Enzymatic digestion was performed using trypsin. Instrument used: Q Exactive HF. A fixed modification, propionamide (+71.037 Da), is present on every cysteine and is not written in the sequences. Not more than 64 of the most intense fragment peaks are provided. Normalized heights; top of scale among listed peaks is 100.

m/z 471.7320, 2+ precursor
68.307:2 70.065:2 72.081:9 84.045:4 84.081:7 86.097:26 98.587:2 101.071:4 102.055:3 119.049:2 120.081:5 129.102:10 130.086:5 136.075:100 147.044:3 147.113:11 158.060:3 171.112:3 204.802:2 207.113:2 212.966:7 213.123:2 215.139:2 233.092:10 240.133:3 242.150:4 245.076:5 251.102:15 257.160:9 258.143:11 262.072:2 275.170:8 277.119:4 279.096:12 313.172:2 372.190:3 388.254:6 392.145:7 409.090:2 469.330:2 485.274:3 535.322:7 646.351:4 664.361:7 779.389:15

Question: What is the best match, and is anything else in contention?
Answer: YDEFIQK
Conf.: 0.99
Runners-up: nothing close

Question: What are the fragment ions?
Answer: imm. E-H2O = 84.045; imm. K-NH3 = 84.081; imm. L/I = 86.097; imm. Q = 101.071; imm. E = 102.055; imm. F = 120.081; y1-H2O+ = 129.102; y1-NH3+ = 130.086; imm. Y = 136.075; y1+ = 147.113; internal-IQ = 242.150; internal-DE = 245.076; a2+ = 251.102; y2-H2O+ = 257.160; y2-NH3+ = 258.143; y2+ = 275.170; internal-EF = 277.119; b2+ = 279.096; y3+ = 388.254; internal-DEF = 392.145; y4+ = 535.322; y5-H2O+ = 646.351; y5+ = 664.361; y6+ = 779.389